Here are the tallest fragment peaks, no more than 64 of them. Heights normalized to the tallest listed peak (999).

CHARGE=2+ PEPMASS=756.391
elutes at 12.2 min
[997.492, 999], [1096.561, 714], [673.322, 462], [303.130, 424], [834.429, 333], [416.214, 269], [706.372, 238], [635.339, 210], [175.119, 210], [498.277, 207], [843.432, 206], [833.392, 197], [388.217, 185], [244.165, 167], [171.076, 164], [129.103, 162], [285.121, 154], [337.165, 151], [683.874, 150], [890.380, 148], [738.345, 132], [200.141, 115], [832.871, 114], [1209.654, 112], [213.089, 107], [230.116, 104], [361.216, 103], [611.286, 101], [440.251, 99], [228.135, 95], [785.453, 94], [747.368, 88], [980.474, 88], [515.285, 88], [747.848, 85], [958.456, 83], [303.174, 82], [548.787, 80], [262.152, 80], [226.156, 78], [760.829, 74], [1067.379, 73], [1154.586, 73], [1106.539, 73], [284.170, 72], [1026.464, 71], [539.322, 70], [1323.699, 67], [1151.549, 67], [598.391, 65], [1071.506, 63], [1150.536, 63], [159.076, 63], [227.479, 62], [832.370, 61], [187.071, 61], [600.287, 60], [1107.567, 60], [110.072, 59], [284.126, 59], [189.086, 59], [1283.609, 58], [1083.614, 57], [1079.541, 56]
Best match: STNIVYQAHHVSR
ID confidence: confident, 99%
PTMs: none; Molecular formula: C65H102N22O20; Theoretical neutral mass: 1510.7641 Da; Intensity explained: 56%; Species: Bos taurus
Ion assignments:
* 175.12 = y1
* 262.15 = y2
* 361.22 = y3
* 498.28 = y4
* 635.34 = y5
* 706.37 = y6
* 834.43 = y7
* 997.49 = y8
* 1096.56 = y9
* 548.79 = y9++
* 1209.65 = y10
* 1323.70 = y11
* 189.09 = b2
* 303.13 = b3
* 416.21 = b4
* 515.29 = b5
* 1151.55 = b10
* 980.47 = y8-NH3
* 1079.54 = y9-NH3
* 171.08 = b2-H2O
* 285.12 = b3-H2O
* 388.22 = a4
* 200.14 = internal NI-CO
* 228.14 = internal NI
* 110.07 = Imm-H

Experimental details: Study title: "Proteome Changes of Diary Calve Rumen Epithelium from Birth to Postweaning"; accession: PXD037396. The sample under study is from Bos taurus. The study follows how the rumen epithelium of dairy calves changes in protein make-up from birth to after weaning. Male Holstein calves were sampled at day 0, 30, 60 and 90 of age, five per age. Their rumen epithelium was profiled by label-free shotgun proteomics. Conditions of this sample: strain: Holstein; material: rumen epithelium. Digestion: trypsin. Measured on Q Exactive HF (HCD).